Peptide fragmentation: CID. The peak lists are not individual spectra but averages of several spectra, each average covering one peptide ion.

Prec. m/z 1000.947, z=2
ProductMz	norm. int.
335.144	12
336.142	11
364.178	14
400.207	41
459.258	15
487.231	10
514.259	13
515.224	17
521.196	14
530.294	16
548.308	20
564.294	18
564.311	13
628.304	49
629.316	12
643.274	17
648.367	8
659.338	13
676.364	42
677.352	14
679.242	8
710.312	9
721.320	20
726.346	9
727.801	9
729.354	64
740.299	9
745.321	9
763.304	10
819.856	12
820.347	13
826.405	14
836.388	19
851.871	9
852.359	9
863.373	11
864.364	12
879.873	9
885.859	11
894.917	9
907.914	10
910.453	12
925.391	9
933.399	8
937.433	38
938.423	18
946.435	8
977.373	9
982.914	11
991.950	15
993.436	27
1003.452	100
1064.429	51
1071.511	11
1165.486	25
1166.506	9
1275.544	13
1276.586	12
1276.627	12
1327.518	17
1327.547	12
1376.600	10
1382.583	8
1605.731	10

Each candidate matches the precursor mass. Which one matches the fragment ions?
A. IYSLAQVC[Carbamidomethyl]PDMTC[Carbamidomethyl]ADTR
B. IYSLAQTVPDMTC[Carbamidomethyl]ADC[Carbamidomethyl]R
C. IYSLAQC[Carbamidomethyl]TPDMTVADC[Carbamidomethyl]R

IYSLAQC[Carbamidomethyl]TPDMTVADC[Carbamidomethyl]R, option C.

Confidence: 0.99
Matched peaks: 335.144: y2, 364.178: b3, 400.207: int SLAQ, 459.258: b4-18, 521.196: y4, 530.294: b5-18, 548.308: b5, 648.367: a6, 659.338: b6-17, 676.364: b6, 721.320: y6, 836.388: b7, 852.359: y7, 937.433: b8, 938.423: b8 M+1, 991.950: prec-18(2+), 1064.429: y9, 1165.486: y10, 1166.506: y10 M+1